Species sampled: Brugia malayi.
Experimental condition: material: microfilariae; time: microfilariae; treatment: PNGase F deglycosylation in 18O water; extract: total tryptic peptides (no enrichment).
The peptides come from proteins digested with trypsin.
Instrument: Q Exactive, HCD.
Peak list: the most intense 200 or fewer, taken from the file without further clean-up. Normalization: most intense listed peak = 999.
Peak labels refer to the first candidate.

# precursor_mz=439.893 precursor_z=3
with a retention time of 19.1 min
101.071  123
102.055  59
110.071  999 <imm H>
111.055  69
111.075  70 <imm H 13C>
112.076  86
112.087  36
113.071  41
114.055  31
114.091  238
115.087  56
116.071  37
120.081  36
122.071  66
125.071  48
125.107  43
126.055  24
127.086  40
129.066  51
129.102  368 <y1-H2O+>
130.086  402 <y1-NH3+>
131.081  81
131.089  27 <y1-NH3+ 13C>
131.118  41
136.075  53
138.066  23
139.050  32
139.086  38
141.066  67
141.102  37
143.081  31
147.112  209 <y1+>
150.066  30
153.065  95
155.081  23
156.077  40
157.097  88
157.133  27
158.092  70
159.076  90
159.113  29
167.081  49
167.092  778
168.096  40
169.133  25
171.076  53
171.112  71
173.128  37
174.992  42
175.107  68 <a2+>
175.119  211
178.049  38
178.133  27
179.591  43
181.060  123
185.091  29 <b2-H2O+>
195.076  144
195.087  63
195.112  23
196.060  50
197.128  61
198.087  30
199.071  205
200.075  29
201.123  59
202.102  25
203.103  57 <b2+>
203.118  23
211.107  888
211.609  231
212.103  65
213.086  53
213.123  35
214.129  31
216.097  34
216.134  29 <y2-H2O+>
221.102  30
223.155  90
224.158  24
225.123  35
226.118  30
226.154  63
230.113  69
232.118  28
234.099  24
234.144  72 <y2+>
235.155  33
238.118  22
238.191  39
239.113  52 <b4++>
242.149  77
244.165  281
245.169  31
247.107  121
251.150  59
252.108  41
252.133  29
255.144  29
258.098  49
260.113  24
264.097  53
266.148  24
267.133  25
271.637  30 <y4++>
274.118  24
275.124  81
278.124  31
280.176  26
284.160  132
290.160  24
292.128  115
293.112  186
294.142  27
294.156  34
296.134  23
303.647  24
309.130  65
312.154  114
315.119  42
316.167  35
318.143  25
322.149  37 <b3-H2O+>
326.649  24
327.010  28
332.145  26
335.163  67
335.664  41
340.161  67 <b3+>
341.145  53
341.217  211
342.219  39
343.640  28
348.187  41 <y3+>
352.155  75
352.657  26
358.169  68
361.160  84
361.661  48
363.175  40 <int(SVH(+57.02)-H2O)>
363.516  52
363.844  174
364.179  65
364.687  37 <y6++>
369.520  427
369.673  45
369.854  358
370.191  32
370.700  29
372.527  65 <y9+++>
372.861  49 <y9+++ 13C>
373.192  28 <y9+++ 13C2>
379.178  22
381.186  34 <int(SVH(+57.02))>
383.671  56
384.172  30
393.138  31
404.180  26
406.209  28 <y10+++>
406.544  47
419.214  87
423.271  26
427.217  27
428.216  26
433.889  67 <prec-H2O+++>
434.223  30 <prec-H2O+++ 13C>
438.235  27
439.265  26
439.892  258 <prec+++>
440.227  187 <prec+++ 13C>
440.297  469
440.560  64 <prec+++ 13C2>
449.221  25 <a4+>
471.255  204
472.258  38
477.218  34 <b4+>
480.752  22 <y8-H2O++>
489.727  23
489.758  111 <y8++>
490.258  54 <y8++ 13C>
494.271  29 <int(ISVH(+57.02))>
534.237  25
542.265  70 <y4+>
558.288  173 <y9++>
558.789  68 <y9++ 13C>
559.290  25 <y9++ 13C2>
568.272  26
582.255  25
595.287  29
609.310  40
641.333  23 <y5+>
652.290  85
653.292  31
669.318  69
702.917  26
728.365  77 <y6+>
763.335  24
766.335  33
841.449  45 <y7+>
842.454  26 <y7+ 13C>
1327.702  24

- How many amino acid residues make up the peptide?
  A total of 11 residues.

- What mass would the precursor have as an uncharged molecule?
  Taking the proton mass 1.00728 off the m/z and then multiplying by 3 gives 1316.657 Da.

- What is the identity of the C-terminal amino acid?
  The residue is lysine (K).

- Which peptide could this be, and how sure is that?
  TTHHISVH(+57.02)NSK, 0.90